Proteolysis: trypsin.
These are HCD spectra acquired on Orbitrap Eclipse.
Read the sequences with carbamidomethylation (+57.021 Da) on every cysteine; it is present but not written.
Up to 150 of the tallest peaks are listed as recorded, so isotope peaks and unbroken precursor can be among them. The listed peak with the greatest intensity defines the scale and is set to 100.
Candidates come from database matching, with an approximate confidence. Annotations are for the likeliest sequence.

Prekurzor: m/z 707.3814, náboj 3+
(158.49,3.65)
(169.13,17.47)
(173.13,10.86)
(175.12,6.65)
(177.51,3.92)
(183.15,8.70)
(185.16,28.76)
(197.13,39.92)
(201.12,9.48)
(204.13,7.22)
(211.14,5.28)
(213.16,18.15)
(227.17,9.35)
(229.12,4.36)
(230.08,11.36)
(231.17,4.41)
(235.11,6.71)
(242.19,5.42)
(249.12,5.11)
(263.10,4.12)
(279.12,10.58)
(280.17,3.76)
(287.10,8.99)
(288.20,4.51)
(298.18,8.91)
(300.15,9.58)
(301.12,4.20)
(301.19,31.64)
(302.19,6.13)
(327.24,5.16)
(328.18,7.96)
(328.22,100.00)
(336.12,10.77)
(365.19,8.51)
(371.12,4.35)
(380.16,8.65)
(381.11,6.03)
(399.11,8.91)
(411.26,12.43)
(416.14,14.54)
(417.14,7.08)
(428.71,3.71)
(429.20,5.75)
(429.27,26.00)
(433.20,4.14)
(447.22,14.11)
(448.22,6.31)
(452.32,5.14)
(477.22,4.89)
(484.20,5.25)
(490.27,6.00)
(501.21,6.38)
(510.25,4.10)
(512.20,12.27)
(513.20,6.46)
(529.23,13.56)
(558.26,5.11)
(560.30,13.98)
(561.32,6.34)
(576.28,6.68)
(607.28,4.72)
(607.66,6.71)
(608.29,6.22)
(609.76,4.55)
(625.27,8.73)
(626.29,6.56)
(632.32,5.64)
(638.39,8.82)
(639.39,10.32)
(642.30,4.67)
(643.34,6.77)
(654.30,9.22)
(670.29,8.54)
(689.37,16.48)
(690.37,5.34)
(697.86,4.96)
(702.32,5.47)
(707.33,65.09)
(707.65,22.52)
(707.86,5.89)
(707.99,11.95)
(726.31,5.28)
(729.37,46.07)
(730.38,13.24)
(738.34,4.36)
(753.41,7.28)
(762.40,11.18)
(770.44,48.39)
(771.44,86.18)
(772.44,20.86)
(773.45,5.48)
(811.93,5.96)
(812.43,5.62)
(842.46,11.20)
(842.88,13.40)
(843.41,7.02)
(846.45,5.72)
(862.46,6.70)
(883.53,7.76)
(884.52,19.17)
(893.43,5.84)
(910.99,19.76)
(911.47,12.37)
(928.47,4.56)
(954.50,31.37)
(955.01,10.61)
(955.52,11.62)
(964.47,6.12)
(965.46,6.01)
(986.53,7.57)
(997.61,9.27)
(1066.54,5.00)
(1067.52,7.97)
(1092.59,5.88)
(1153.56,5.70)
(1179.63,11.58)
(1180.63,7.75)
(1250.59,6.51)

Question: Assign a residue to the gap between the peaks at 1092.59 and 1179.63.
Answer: Peak-to-peak difference 87.04; matches serine (S), residue mass 87.03.

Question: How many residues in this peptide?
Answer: Residues: 21.

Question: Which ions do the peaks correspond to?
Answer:
175.12 → y(1)
632.32 → y(6)
729.37 → y(7)
365.19 → y(7)(2+)
842.46 → y(8)
1092.59 → y(10)
1179.63 → y(11)
762.40 → y(15)(2+)
811.93 → y(16)(2+)
862.46 → y(17)(2+)
910.99 → y(18)(2+)
607.66 → y(18)(3+)
954.50 → y(19)(2+)
213.16 → b(2)
753.41 → y(15)-18(2+)
185.16 → a(2)
730.38 → y(7) M+1
812.43 → y(16)(2+) M+1
955.01 → y(19)(2+) M+1
1180.63 → y(11) M+1

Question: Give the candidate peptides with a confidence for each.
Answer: VISPTVGSSLSHLLPPAMSAR
Match confidence: 0.90
Probable co-eluting peptide: DNGELLPILKGEN, 2+, precursor 706.37. Ions: b(2) 230.08, b(3) 287.10, b(4) 416.14, y(4) 447.22, b(5) 529.23, y(5) 560.30, y(7) 770.44, y(8) 883.53